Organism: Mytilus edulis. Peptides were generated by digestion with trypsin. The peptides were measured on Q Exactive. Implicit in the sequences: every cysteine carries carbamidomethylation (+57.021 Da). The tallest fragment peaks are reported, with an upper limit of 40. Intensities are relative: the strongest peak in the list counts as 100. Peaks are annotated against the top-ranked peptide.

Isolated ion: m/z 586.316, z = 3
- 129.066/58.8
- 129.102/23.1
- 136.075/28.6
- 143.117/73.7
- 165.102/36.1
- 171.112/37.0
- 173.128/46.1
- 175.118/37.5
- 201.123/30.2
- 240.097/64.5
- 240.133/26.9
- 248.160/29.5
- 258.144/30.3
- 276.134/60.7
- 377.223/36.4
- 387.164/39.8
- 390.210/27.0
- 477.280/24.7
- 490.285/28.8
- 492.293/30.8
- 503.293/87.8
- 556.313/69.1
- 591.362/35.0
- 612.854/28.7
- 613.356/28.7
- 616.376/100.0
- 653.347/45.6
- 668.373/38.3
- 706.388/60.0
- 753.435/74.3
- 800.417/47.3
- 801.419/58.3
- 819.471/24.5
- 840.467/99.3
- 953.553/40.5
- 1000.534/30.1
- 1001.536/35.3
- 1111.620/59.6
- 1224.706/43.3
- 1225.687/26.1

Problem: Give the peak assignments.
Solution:
mz,ion
175.118,y1+
390.210,y3+
503.293,y4+
616.376,y5+
753.435,y6+
377.223,y6++
840.467,y7+
953.553,y8+
477.280,y8++
1111.620,y10+
556.313,y10++
1224.706,y11+
612.854,y11++
668.373,y12-NH3++
240.097,b2-H2O+
387.164,b3-H2O+
173.128,internal LS-CO
201.123,internal LS
276.134,internal QF
613.356,y11++ isotope

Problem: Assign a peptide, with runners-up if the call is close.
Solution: EQFQLGTLSHILNTR
Conf.: 0.99
Likely interfering peptide: GLSLFYLETK, 2+, precursor 585.82. Ions: b2+ 171.112, y2+ 248.160, b3+ 258.144, y4+ 490.285, y5+ 653.347, y6+ 800.417, y8+ 1000.534